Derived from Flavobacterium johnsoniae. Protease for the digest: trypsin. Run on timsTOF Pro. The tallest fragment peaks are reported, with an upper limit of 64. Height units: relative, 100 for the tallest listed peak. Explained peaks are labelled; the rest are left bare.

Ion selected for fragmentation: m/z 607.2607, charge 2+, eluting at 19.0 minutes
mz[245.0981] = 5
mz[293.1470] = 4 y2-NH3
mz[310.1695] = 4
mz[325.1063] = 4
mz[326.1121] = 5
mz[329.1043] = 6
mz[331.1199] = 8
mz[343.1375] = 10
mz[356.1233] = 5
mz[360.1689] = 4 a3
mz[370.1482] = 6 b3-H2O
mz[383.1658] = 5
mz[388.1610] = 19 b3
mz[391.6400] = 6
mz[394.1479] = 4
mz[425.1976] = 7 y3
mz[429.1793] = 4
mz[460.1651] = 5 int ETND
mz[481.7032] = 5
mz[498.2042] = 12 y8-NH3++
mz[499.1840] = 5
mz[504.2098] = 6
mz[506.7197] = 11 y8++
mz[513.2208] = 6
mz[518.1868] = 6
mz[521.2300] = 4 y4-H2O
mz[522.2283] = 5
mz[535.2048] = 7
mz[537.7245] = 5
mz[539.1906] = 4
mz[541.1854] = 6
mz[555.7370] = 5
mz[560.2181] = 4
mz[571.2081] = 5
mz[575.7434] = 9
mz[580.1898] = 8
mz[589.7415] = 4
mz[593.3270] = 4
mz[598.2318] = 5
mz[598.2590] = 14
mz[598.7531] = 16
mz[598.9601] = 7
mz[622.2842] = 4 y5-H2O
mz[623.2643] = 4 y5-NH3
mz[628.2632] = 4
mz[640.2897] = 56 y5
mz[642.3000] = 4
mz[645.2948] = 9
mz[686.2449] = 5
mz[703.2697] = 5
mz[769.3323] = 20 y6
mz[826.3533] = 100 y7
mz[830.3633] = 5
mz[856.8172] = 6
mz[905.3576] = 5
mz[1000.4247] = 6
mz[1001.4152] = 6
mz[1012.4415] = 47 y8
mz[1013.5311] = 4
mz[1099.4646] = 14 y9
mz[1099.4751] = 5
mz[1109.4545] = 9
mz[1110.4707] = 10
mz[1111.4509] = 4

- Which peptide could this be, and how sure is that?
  {"NSWGETNDYK": "99%"}

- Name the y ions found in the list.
  y3, y5, y6, y7, y8 and y9.